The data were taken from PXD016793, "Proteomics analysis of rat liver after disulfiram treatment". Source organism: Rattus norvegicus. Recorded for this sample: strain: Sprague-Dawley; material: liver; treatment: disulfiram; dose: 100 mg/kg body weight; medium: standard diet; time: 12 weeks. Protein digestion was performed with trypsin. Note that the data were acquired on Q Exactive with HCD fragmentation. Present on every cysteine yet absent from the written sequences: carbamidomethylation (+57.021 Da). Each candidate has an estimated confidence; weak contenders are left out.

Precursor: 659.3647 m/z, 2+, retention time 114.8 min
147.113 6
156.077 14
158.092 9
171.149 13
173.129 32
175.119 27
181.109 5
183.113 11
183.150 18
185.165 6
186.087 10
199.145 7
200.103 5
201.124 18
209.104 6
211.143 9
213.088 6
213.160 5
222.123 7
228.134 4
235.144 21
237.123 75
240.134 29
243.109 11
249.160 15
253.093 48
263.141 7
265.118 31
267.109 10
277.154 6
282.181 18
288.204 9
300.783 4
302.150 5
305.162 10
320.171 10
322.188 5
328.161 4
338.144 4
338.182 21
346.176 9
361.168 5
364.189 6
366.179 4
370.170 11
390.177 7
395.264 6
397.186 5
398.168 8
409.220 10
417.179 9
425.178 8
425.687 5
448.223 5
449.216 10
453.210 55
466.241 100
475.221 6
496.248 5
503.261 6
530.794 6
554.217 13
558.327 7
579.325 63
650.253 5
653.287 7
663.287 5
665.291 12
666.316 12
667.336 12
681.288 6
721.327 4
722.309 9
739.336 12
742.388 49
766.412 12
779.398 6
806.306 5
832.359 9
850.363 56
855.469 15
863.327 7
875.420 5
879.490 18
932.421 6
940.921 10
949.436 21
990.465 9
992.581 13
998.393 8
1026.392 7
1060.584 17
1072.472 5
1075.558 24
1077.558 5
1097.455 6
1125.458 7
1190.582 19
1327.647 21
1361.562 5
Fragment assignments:
156.077	y1
243.109	y2
390.177	y3
503.261	y4
666.316	y5
779.398	y6
1060.584	y9
530.794	y9++
240.134	b2-H2O
Candidates:
1. EKPLALYIFSH, probability 90%
Calculated mass: 1316.7129 Da
Bonds covered: 7 of 10
Source protein: Aldehyde dehydrogenase family 3 member A2 (Aldh3a2, P30839)
Location: 356-366
Species: Rattus norvegicus
Neutral mass: 1316.715 Da
Peptide ends: one end was not made by the enzyme
Order not fixed by the main ion series: E1-K2, P3-A5